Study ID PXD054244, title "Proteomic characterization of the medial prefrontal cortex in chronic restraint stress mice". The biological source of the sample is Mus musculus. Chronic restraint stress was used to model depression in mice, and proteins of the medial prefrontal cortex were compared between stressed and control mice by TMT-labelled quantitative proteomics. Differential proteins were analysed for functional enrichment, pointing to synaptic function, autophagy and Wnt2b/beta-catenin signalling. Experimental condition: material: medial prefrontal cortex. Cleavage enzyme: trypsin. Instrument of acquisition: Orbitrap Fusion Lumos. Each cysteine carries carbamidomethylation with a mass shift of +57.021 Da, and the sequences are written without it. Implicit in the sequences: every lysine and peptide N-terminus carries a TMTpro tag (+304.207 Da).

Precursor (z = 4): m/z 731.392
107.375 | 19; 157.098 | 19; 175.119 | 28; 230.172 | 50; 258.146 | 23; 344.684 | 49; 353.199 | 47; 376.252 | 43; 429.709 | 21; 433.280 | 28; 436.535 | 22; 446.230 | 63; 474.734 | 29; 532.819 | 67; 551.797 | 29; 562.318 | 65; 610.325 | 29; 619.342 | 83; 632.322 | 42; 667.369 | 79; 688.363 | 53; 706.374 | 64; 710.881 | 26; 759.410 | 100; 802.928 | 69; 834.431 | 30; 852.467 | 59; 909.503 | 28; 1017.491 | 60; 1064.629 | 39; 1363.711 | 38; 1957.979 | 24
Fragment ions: y1 175.119, internal-GSL 258.146, b1 376.252, b2 433.280, y6²⁺ 532.819, b3 562.318, y8-NH3²⁺ 610.325, b4 619.342, y5 632.322, y9²⁺ 667.369, b5-H2O 688.363, b5 706.374, y10²⁺ 710.881, y11²⁺ 759.410, y12²⁺ 802.928, b6 834.431, y13²⁺ 852.467, b9-H2O 1017.491, y6 1064.629
Candidates:
- AGEGSQGGSLAVSPSPGDKPMTQR (0.99)
Modifications: only the fixed ones
Elemental formula: C110[13C]14H206N32[15N]4O42S
Share of listed intensity explained: 69%
Bonds covered: 14 of 23
Measured neutral mass: 2921.539 Da